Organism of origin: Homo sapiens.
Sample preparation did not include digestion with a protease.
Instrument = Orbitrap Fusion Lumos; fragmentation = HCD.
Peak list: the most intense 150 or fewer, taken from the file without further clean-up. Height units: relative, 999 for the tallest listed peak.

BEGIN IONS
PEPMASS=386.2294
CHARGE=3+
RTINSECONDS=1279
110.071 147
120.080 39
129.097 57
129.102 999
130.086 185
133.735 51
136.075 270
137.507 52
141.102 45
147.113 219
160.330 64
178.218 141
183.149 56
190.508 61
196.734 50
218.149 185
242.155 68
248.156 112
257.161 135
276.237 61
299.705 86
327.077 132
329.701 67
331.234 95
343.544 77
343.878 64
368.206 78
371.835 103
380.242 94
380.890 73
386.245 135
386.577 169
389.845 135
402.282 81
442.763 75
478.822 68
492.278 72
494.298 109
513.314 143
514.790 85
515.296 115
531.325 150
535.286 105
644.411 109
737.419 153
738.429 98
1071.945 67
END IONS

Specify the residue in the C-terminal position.
K (lysine).

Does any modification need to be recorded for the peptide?
Nope.

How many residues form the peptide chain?
9 residues in total.

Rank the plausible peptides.
KYKDKYLAK - 0.99

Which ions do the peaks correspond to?
y1-H2O at 129.102, Imm-Y at 136.075, y1 at 147.113, y1-NH3 at 130.086, y2 at 218.149, y6 at 737.419, y4 at 494.298, b4 at 535.286, y6+i at 738.429, y3 at 331.234, y8^2 at 514.790

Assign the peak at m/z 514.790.
m/z 514.790 is due to y8^2, that is, the last 8 residues (YKDKYLAK), charge 2+.

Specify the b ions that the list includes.
b4.